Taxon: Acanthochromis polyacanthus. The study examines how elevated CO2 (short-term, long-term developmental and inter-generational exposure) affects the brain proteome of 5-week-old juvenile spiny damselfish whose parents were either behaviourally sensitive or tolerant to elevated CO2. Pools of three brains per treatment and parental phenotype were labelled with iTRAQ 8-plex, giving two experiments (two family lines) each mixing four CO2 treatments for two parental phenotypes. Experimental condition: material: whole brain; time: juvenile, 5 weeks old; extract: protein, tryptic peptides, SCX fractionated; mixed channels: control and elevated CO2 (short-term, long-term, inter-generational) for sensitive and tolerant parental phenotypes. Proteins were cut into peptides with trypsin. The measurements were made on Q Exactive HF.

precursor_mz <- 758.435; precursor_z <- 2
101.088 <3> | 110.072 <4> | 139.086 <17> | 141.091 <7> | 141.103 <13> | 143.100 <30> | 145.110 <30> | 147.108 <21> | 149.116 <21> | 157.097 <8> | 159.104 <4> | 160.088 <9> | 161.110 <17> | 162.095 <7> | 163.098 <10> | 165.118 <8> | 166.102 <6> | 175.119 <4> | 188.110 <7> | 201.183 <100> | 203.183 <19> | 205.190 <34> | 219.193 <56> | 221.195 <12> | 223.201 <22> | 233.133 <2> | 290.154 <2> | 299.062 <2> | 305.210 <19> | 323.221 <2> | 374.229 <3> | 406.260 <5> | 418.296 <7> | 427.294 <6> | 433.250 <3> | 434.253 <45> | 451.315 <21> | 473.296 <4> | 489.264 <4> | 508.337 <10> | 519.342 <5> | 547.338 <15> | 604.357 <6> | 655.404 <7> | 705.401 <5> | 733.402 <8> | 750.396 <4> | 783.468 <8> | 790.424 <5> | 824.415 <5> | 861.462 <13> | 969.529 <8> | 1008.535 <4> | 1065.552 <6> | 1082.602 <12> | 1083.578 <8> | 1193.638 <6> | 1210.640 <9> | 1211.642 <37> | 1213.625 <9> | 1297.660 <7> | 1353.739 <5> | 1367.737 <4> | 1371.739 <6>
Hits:
  (itraq8)-ELGEGAFGK(itraq8) (99%)
Mods: an iTRAQ 8-plex tag on the N-terminus and an iTRAQ 8-plex tag on K9
Chemical formula: C54[13C]14H110N16[15N]2O20
Calculated mass: 1514.8554 Da
Intensity explained: 25%
Bonds covered: 8 of 8
Order taken from the database: none
Peak labels:
101.088 <3> [?] | 110.072 <4> [?] | 139.086 <17> [?] | 141.091 <7> [?] | 141.103 <13> [?] | 143.100 <30> [?] | 145.110 <30> [?] | 147.108 <21> [?] | 149.116 <21> [?] | 157.097 <8> [?] | 159.104 <4> [?] | 160.088 <9> [?] | 161.110 <17> [?] | 162.095 <7> [?] | 163.098 <10> [?] | 165.118 <8> [?] | 166.102 <6> [?] | 175.119 <4> [?] | 188.110 <7> [?] | 201.183 <100> [?] | 203.183 <19> [?] | 205.190 <34> [?] | 219.193 <56> [?] | 221.195 <12> [?] | 223.201 <22> [?] | 233.133 <2> [?] | 290.154 <2> [?] | 299.062 <2> [?] | 305.210 <19> [intact tag] | 323.221 <2> [?] | 374.229 <3> [?] | 406.260 <5> [a1] | 418.296 <7> [?] | 427.294 <6> [?] | 433.250 <3> [?] | 434.253 <45> [b1] | 451.315 <21> [y1] | 473.296 <4> [?] | 489.264 <4> [?] | 508.337 <10> [y2] | 519.342 <5> [a2] | 547.338 <15> [b2] | 604.357 <6> [b3] | 655.404 <7> [y3] | 705.401 <5> [?] | 733.402 <8> [b4] | 750.396 <4> [?] | 783.468 <8> [y5] | 790.424 <5> [b5] | 824.415 <5> [?] | 861.462 <13> [b6] | 969.529 <8> [y7] | 1008.535 <4> [b7] | 1065.552 <6> [b8] | 1082.602 <12> [y8] | 1083.578 <8> [?] | 1193.638 <6> [?] | 1210.640 <9> [?] | 1211.642 <37> [?] | 1213.625 <9> [?] | 1297.660 <7> [?] | 1353.739 <5> [?] | 1367.737 <4> [?] | 1371.739 <6> [?]